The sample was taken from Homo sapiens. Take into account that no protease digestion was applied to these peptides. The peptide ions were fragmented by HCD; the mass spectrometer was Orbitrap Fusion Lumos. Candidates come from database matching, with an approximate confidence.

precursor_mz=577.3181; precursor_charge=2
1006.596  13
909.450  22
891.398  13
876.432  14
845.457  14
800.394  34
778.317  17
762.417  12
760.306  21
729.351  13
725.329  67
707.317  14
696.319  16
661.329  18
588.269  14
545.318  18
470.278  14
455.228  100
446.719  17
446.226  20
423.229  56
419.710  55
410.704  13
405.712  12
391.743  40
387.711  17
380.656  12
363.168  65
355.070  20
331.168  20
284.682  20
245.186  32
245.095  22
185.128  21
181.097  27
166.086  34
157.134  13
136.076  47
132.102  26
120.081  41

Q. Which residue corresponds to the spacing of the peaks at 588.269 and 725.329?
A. Subtraction gives 137.060, which matches the residue mass of histidine (H) (137.059).

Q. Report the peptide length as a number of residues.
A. Its length is 10 residues.

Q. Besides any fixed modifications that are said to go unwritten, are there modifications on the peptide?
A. Reportable modification: yes; oxidation on M1.

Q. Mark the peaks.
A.
mz,ion
132.102,y1
245.186,y2
1006.596,y9
245.095,b2
588.269,b5
725.329,b6
363.168,b6(2+)
419.710,b7(2+)
909.450,b8
455.228,b8(2+)
181.097,b2-CH4SO
661.329,b6-CH4SO
707.317,b6-H2O
410.704,b7-H2O(2+)
845.457,b8-CH4SO
446.226,b8-H2O(2+)
545.318,precursor-CH4SO(2+)
157.134,internal IA-CO
185.128,internal IA

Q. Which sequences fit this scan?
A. M[Oxidation]PTELHIALL [99%]

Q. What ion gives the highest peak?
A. m/z 455.228 corresponds to b8(2+), i.e. the first 8 residues (MPTELHIA), charge 2+.

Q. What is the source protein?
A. Aldehyde oxidase (AOX1, Q06278), residues 1244 to 1253.

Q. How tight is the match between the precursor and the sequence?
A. Calculated m/z 577.3179 implies an error of +0.3 ppm.

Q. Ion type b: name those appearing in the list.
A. b2, b5, b6, b7 and b8.